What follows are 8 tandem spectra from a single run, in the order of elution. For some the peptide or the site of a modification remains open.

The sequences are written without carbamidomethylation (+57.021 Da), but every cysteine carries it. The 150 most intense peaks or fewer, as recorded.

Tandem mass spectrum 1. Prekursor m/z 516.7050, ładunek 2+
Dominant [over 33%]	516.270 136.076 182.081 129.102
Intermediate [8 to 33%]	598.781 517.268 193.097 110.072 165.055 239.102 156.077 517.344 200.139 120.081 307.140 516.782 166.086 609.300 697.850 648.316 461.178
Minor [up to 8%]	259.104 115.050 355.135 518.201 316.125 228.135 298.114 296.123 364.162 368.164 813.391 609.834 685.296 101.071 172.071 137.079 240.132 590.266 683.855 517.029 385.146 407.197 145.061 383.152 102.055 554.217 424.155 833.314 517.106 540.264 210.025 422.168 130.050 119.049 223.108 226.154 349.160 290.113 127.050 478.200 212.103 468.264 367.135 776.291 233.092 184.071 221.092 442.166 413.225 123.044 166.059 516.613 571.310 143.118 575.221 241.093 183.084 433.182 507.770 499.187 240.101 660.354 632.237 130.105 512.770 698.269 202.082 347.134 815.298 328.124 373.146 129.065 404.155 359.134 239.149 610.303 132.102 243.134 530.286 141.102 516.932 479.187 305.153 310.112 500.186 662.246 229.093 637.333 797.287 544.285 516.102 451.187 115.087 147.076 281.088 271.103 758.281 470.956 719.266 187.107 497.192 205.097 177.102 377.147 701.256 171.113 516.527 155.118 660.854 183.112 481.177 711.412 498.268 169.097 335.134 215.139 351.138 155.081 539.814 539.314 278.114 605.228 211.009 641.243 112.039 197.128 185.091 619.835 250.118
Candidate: GSGGYGGGSGGGY
Posterior probability: 70%
Runners-up: GGSYGGGGSGGGY - 15%
Another sequence also explains some of the peaks.
Observed mass: 1031.395 Da
Peak assignments for the first candidate: [(127.050, "b2-H2O"), (136.076, "immonium Y"), (137.079, "immonium Y iso1"), (145.061, "b2"), (172.071, "GGG internal"), (182.081, "y1"), (183.084, "y1 iso1"), (184.071, "b3-H2O"), (202.082, "b3"), (221.092, "y2-H2O"), (239.102, "y2"), (241.093, "b4-H2O"), (259.104, "b4"), (278.114, "y3-H2O"), (296.123, "y3"), (335.134, "y4-H2O"), (404.155, "b5-H2O"), (422.168, "b5"), (461.178, "b6-H2O"), (479.187, "b6"), (554.217, "y7"), (575.221, "b8-H2O"), (662.246, "b9-H2O"), (719.266, "b10-H2O"), (776.291, "b11-H2O"), (833.314, "b12-H2O")]

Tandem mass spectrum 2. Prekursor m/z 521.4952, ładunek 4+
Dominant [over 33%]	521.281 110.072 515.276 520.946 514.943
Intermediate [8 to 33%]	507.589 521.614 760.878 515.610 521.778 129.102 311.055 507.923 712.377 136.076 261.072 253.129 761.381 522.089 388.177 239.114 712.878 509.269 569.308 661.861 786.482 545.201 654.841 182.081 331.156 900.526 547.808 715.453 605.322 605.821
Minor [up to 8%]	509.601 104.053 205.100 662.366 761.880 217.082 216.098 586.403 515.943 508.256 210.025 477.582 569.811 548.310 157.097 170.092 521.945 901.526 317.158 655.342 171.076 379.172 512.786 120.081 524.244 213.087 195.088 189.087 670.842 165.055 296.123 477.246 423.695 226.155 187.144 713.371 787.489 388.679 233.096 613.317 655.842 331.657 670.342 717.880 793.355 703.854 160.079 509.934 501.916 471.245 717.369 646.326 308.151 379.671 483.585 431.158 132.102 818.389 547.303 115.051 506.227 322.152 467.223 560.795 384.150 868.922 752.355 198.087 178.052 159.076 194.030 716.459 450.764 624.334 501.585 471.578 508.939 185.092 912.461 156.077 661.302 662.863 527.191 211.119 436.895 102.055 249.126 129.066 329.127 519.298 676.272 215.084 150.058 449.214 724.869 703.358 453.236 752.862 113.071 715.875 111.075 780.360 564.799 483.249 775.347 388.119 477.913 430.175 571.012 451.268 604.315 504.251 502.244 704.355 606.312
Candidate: GGTMTDPDGNPKCKSKINY
Posterior probability: 99%
Mass error: +0.3 ppm; Taxon: Homo sapiens; Observed mass: 2081.952 Da
Peak assignments: [(104.053, "immonium M"), (115.051, "b2"), (136.076, "immonium Y"), (182.081, "y1"), (198.087, "b3-H2O"), (216.098, "b3"), (296.123, "y2"), (329.127, "b4-H2O"), (384.150, "PDGN internal"), (430.175, "b5-H2O"), (436.895, "y11^3"), (507.589, "y13^3"), (507.923, "y13^3 iso1"), (508.256, "y13^3 iso2"), (545.201, "b6-H2O"), (560.795, "y9-NH3^2"), (569.308, "y9^2"), (569.811, "y9^2 iso1"), (624.334, "y5"), (646.326, "y11-NH3^2"), (654.841, "y11^2"), (655.342, "y11^2 iso1"), (655.842, "y11^2 iso2"), (760.878, "y13^2"), (761.381, "y13^2 iso1"), (761.880, "y13^2 iso2"), (818.389, "y14^2"), (868.922, "y15^2"), (912.461, "y7")]

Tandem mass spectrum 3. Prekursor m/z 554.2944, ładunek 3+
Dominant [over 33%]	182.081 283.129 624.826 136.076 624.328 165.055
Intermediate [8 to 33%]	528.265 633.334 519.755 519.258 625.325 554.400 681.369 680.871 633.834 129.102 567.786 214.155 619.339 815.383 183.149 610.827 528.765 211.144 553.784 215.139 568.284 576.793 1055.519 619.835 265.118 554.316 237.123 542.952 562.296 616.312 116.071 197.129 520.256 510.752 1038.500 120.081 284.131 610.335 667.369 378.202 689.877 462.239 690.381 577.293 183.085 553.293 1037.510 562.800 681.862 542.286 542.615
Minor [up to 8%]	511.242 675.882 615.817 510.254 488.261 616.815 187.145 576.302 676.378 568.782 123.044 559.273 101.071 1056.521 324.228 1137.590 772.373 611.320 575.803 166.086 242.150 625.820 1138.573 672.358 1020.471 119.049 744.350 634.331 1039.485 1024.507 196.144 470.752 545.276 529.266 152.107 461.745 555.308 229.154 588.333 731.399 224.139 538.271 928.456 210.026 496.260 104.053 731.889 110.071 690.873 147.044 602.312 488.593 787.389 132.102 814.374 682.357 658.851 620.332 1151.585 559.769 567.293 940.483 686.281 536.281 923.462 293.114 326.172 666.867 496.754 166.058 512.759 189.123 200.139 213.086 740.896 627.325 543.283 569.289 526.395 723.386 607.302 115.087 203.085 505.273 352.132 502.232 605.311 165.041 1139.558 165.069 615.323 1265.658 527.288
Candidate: QIKRQNGDDPLLTY
Posterior probability: 98%
Mass error: +2.0 ppm; Taxon: Homo sapiens; Observed mass: 1659.861 Da
Peak assignments: [(101.071, "a1"), (136.076, "immonium Y"), (182.081, "y1"), (183.085, "y1 iso1"), (183.149, "PL-CO internal"), (187.145, "LT-CO internal"), (197.129, "LT-H2O internal"), (211.144, "PL internal"), (213.086, "DP internal"), (214.155, "a2"), (215.139, "LT internal"), (224.139, "b2-H2O"), (242.150, "b2"), (265.118, "y2-H2O"), (283.129, "y2"), (284.131, "y2 iso1"), (324.228, "PLL internal"), (326.172, "DPL internal"), (378.202, "y3-H2O"), (461.745, "b8-H2O^2"), (462.239, "b8-NH3^2"), (470.752, "b8^2"), (519.258, "b9-H2O^2"), (519.755, "b9-NH3^2"), (520.256, "b9-NH3^2 iso1"), (528.265, "b9^2"), (528.765, "b9^2 iso1"), (529.266, "b9^2 iso2"), (567.786, "b10-H2O^2"), (568.284, "b10-H2O^2 iso1"), (568.782, "b10-H2O^2 iso2"), (569.289, "b10-H2O^2 iso3"), (576.793, "b10^2"), (577.293, "b10^2 iso1"), (624.328, "b11-H2O^2"), (624.826, "b11-NH3^2"), (625.325, "b11-NH3^2 iso1"), (633.334, "b11^2"), (633.834, "b11^2 iso1"), (634.331, "b11^2 iso2"), (680.871, "b12-H2O^2"), (681.369, "b12-NH3^2"), (689.877, "b12^2"), (690.381, "b12^2 iso1"), (731.399, "b13-H2O^2"), (731.889, "b13-NH3^2"), (923.462, "b8-NH3"), (1037.510, "b9-H2O"), (1038.500, "b9-NH3"), (1055.519, "b9"), (1056.521, "b9 iso1"), (1265.658, "b11")]

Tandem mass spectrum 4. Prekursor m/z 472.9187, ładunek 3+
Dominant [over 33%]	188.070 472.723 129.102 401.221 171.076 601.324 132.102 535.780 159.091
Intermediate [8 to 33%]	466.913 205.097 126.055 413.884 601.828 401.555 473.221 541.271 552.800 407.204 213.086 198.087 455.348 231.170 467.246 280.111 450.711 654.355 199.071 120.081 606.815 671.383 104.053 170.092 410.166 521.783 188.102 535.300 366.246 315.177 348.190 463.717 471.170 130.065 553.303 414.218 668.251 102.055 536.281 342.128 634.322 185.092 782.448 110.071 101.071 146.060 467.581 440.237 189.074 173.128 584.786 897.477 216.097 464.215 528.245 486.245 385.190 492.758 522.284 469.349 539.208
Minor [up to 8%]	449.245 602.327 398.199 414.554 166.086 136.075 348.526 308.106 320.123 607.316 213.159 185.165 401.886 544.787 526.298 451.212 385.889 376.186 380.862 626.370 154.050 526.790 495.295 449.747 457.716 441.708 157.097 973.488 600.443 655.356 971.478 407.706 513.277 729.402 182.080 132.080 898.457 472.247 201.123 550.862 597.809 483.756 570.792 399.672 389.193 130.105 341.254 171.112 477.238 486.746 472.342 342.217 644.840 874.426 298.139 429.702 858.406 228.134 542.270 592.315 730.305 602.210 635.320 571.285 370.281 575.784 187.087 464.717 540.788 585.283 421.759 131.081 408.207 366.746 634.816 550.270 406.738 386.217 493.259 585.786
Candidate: QSPDEEMKKIVL
Posterior probability: 99%
Mass error: +0.9 ppm; Taxon: Homo sapiens; Observed mass: 1415.734 Da
Peak assignments: [(101.071, "a1"), (102.055, "immonium E"), (104.053, "immonium M"), (132.102, "y1"), (188.102, "a2"), (198.087, "b2-H2O"), (199.071, "b2-NH3"), (213.159, "y2-H2O"), (216.097, "b2"), (231.170, "y2"), (341.254, "KIV internal"), (342.128, "PDE internal"), (366.246, "y6^2"), (366.746, "y6^2 iso1"), (370.281, "KKI internal"), (401.221, "y10^3"), (401.555, "y10^3 iso1"), (401.886, "y10^3 iso2"), (410.166, "b4-H2O"), (421.759, "y7-H2O^2"), (466.913, "p-H2O^3"), (467.246, "p-H2O^3 iso1"), (467.581, "p-H2O^3 iso2"), (469.349, "KKIV internal"), (471.170, "PDEE internal"), (528.245, "b9-H2O^2"), (539.208, "b5-H2O"), (552.800, "y9^2"), (553.303, "y9^2 iso1"), (584.786, "b10-H2O^2"), (585.283, "b10-H2O^2 iso1"), (585.786, "b10-H2O^2 iso2"), (600.443, "y5"), (601.324, "y10^2"), (601.828, "y10^2 iso1"), (602.210, "PDEEM internal"), (602.327, "y10^2 iso2"), (634.322, "b11-H2O^2"), (644.840, "y11^2"), (668.251, "b6-H2O"), (730.305, "PDEEMK internal")]

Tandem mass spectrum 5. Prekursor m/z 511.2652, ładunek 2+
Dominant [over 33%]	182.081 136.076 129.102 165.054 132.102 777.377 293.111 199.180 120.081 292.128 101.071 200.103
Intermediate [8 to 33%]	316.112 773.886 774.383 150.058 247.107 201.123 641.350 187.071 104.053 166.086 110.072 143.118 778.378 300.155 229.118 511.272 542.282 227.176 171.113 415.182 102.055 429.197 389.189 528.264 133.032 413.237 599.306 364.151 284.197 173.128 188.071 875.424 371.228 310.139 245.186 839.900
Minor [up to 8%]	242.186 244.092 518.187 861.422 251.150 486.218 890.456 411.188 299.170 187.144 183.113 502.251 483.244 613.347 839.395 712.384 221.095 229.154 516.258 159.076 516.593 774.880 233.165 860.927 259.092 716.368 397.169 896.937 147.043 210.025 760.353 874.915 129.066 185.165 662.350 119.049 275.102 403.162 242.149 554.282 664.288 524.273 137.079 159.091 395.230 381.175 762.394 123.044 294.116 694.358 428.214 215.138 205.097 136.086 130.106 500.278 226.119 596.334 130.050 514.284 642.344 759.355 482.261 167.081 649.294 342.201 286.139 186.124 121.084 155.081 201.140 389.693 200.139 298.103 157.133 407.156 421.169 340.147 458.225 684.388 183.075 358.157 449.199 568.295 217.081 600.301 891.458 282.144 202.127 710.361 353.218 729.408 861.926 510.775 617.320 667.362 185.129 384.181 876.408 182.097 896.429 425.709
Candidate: LLGEEVAQY
Posterior probability: 98%
Mass error: +3.0 ppm; Taxon: Homo sapiens; Observed mass: 1020.516 Da
Peak assignments: [(101.071, "immonium Q"), (102.055, "immonium E"), (136.076, "immonium Y"), (137.079, "immonium Y iso1"), (182.081, "y1"), (199.180, "a2"), (227.176, "b2"), (282.144, "LGE-H2O internal"), (284.197, "b3"), (292.128, "y2-H2O"), (293.111, "y2-NH3"), (294.116, "y2-NH3 iso1"), (298.103, "GEE-H2O internal"), (299.170, "VAQ internal"), (300.155, "LGE internal"), (310.139, "y2"), (316.112, "GEE internal"), (340.147, "EEV-H2O internal"), (358.157, "EEV internal"), (364.151, "y3-NH3"), (381.175, "y3"), (395.230, "b4-H2O"), (413.237, "b4"), (415.182, "GEEV internal"), (428.214, "EVAQ internal"), (429.197, "LGEE internal"), (514.284, "a5"), (524.273, "b5-H2O"), (542.282, "b5"), (641.350, "b6"), (684.388, "a7"), (712.384, "b7")]

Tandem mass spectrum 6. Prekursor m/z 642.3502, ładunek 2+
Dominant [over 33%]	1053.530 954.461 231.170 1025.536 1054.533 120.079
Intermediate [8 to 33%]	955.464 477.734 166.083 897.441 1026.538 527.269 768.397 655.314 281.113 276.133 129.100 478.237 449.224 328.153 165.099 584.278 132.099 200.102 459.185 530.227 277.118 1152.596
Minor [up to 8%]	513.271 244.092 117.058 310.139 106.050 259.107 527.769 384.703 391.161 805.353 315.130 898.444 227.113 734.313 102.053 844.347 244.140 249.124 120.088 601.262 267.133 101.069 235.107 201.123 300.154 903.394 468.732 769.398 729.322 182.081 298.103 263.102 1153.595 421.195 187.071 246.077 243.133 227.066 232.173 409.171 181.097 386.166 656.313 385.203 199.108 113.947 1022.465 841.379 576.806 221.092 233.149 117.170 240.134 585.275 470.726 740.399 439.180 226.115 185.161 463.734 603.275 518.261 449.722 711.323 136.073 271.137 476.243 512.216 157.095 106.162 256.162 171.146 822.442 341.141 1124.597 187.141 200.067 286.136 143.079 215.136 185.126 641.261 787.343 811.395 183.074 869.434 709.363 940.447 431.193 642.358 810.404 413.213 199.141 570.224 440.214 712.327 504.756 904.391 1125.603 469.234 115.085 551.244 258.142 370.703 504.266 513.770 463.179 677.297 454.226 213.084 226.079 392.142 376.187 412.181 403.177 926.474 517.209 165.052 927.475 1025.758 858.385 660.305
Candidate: SRPQDALEGVVL
Posterior probability: 98%
Mass error: -1.8 ppm; Taxon: Homo sapiens; Observed mass: 1282.686 Da
Peak assignments: [(101.069, "immonium Q"), (102.053, "immonium E"), (132.099, "y1"), (187.071, "DA internal"), (227.113, "b2-NH3"), (231.170, "y2"), (232.173, "y2 iso1"), (243.133, "LE internal"), (244.092, "QD internal"), (244.140, "b2"), (300.154, "DAL internal"), (315.130, "QDA internal"), (376.187, "b7-NH3^2"), (384.703, "b7^2"), (385.203, "b7^2 iso1"), (412.181, "PQDA internal"), (440.214, "b8-H2O^2"), (449.224, "b8^2"), (449.722, "b8^2 iso1"), (468.732, "b9-H2O^2"), (469.234, "b9-H2O^2 iso1"), (477.734, "b9^2"), (478.237, "b9^2 iso1"), (518.261, "b10-H2O^2"), (527.269, "b10^2"), (527.769, "b10^2 iso1"), (576.806, "b11^2"), (584.278, "b5"), (655.314, "b6"), (656.313, "b6 iso1"), (740.399, "a7"), (768.397, "b7"), (769.398, "b7 iso1"), (897.441, "b8"), (898.444, "b8 iso1"), (926.474, "y9-NH3"), (927.475, "y9-NH3 iso1"), (954.461, "b9"), (955.464, "b9 iso1"), (1025.536, "a10"), (1026.538, "a10 iso1"), (1053.530, "b10"), (1054.533, "b10 iso1"), (1124.597, "a11"), (1125.603, "a11 iso1"), (1152.596, "b11"), (1153.595, "b11 iso1")]

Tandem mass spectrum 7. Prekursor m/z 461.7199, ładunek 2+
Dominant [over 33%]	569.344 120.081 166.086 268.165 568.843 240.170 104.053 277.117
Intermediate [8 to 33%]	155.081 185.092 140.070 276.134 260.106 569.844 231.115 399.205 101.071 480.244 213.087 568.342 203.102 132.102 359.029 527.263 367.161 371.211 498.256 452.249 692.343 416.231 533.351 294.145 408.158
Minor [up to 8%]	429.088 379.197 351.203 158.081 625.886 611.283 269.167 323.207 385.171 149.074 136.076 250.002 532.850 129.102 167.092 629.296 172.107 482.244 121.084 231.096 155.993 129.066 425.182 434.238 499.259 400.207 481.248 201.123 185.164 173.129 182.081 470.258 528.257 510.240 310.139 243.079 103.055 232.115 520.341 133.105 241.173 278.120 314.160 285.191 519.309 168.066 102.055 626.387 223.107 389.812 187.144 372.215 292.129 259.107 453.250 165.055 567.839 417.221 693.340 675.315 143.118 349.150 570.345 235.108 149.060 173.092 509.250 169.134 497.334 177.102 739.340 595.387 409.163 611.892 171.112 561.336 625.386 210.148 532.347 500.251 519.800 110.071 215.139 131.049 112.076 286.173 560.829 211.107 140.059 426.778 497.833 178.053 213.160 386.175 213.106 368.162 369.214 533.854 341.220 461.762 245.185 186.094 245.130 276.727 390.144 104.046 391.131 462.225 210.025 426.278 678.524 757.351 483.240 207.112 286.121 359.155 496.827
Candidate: ETPGIMQF
Posterior probability: 90%
Mass error: -1.5 ppm; Taxon: Homo sapiens; Observed mass: 921.425 Da
Peak assignments: [(101.071, "immonium Q"), (102.055, "a1"), (104.053, "immonium M"), (120.081, "immonium F"), (121.084, "immonium F iso1"), (166.086, "y1"), (203.102, "a2"), (213.087, "b2-H2O"), (231.096, "b2"), (268.165, "PGI internal"), (269.167, "PGI internal iso1"), (276.134, "y2-H2O"), (277.117, "y2-NH3"), (278.120, "y2-NH3 iso1"), (294.145, "y2"), (310.139, "b3-H2O"), (367.161, "b4-H2O"), (368.162, "b4-H2O iso1"), (369.214, "TPGI internal"), (385.171, "b4"), (386.175, "b4 iso1"), (399.205, "PGIM internal"), (400.207, "PGIM internal iso1"), (408.158, "y3-NH3"), (409.163, "y3-NH3 iso1"), (425.182, "y3"), (470.258, "a5"), (480.244, "b5-H2O"), (481.248, "b5-H2O iso1"), (498.256, "b5"), (499.259, "b5 iso1"), (527.263, "PGIMQ internal"), (611.283, "b6-H2O"), (629.296, "b6"), (675.315, "y6-NH3"), (692.343, "y6"), (739.340, "b7-H2O"), (757.351, "b7")]

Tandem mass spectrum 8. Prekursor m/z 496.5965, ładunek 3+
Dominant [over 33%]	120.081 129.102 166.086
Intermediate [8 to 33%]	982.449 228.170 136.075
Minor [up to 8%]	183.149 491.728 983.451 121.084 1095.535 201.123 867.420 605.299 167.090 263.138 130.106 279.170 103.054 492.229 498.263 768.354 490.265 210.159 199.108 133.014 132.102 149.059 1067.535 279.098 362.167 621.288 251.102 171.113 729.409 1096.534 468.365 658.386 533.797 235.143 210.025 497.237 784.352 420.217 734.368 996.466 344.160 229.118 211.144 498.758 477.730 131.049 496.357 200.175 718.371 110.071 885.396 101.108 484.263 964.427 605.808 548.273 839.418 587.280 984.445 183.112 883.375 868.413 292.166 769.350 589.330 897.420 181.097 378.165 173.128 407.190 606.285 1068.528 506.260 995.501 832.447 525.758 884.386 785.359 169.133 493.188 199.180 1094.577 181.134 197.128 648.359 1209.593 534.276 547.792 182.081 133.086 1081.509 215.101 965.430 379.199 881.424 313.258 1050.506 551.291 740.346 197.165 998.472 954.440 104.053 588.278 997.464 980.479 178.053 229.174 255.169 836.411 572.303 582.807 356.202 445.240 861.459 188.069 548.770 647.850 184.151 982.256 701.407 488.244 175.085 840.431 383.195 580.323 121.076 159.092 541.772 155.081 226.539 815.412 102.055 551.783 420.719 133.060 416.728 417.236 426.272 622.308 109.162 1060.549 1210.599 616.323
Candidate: KVPTYKDYVDLF
Posterior probability: 95%
Mass error: -2.1 ppm; Taxon: Homo sapiens; Observed mass: 1486.768 Da
Peak assignments: [(101.108, "a1"), (120.081, "immonium F"), (121.084, "immonium F iso1"), (136.075, "immonium Y"), (166.086, "y1"), (167.090, "y1 iso1"), (169.133, "VP-CO internal"), (171.113, "PT-CO internal"), (181.097, "PT-H2O internal"), (197.128, "VP internal"), (199.108, "PT internal"), (200.175, "a2"), (201.123, "DL-CO internal"), (210.159, "b2-H2O"), (211.144, "b2-NH3"), (215.101, "VD internal"), (228.170, "b2"), (229.118, "DL internal"), (229.174, "b2 iso1"), (235.143, "YV-CO internal"), (263.138, "YV internal"), (279.170, "y2"), (344.160, "PTY-H2O internal"), (362.167, "PTY internal"), (378.165, "DYV internal"), (407.190, "YKD internal"), (416.728, "b7^2"), (426.272, "b4"), (490.265, "PTYK internal"), (493.188, "DYVD internal"), (498.263, "b8^2"), (506.260, "KDYV internal"), (547.792, "b9^2"), (572.303, "b5-NH3"), (589.330, "b5"), (605.299, "b10^2"), (768.354, "PTYKDY internal"), (815.412, "b7-NH3"), (832.447, "b7"), (881.424, "y7-H2O"), (995.501, "b8"), (1094.577, "b9"), (1209.593, "b10"), (1210.599, "b10 iso1")]

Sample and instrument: Sampled organism(s): Homo sapiens. The sample: material: prefrontal cortex, sarkosyl-insoluble filament extract; clinical group: FTLD-TDP type C; extract: sarkosyl-insoluble, chymotrypsin digest; fraction: 2. Proteins were proteolysed with chymotrypsin. For these measurements the instrument was Q Exactive Plus and fragmentation was done by HCD.